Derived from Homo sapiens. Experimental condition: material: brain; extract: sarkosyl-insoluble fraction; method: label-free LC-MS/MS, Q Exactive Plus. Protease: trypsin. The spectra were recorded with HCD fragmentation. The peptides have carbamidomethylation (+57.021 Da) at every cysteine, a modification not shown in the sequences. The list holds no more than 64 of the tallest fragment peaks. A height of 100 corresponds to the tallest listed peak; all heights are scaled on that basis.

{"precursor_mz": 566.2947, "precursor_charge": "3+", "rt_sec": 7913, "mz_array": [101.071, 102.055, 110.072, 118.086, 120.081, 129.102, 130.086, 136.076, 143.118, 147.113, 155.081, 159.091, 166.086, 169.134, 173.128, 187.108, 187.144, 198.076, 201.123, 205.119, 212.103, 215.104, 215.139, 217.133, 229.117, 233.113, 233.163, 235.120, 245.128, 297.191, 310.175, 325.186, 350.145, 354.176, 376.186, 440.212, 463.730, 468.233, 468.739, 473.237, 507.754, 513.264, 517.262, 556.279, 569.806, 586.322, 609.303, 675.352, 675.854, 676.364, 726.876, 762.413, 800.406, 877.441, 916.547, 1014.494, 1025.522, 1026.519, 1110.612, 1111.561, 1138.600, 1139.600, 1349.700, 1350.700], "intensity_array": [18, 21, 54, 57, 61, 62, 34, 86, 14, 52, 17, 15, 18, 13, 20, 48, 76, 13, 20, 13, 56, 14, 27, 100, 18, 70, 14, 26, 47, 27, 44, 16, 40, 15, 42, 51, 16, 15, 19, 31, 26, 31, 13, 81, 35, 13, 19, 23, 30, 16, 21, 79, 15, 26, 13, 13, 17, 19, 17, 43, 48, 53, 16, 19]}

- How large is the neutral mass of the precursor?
  1695.862 Da, the result of (m/z minus 1.00728) times 3.

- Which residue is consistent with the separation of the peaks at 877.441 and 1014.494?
  Gap: 137.053 | Match: histidine (H) | Residue mass: 137.059

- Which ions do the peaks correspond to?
  imm(H) at 110.072, imm(F) at 120.081, y1-18 at 129.102, y1-17 at 130.086, imm(Y) at 136.076, y1 at 147.113, int(LD-28) at 201.123, int(PN) at 212.103, a2 at 217.133, int(LD) at 229.117, int(PH) at 235.120, b2 at 245.128, y2 at 310.175, int(PHD) at 350.145, int(PNAA) at 354.176, int(FLD) at 376.186, b8^2+ at 468.233, b4 at 473.237, y9^2+ at 507.754, y10^2+ at 556.279, b5 at 586.322, b11^2+ at 609.303, y13^2+ at 726.876, y7 at 762.413, y14^2+ at 800.406, y8 at 877.441, y9 at 1014.494, y10 at 1111.561

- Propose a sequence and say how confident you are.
  PFLDIPHDPNAAVYK
Confidence: high, 99%

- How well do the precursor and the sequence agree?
  The error is +0.1 ppm relative to the theoretical m/z of 566.2946.

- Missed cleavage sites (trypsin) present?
  No missed sites.